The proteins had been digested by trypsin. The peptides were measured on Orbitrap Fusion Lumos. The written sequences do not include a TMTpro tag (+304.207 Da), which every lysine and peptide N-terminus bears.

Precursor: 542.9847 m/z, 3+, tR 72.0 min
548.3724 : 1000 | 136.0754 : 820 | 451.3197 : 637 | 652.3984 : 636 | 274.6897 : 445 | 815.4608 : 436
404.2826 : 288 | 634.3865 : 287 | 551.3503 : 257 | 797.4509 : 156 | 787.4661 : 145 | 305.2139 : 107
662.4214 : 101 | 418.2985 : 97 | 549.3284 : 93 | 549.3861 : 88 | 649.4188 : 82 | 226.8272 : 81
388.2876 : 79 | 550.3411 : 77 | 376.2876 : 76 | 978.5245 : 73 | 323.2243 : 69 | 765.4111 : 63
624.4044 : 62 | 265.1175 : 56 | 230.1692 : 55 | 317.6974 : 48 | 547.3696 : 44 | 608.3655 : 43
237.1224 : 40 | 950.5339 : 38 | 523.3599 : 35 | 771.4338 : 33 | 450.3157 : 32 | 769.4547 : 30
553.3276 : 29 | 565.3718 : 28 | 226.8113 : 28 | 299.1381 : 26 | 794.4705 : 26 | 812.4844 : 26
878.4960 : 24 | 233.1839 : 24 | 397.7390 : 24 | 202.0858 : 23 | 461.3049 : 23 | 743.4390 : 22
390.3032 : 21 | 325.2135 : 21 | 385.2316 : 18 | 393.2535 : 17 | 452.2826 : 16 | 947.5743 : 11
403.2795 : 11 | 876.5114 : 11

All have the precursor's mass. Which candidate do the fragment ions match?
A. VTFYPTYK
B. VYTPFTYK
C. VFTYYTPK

Candidate C, VFTYYTPK.

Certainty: secure
Fragment assignments: 136.08 = imm(Y); 237.12 = internal TY-CO; 265.12 = internal TY; 274.69 = y2++; 305.21 = whole tag; 325.21 = y3++; 376.29 = a1; 397.74 = y4-H2O++; 404.28 = b1; 451.32 = y1; 523.36 = a2; 548.37 = y2; 551.35 = b2; 624.40 = a3; 634.39 = b3-H2O; 649.42 = y3; 652.40 = b3; 787.47 = a4; 794.47 = y4-H2O; 797.45 = b4-H2O; 812.48 = y4; 815.46 = b4; 950.53 = a5; 978.52 = b5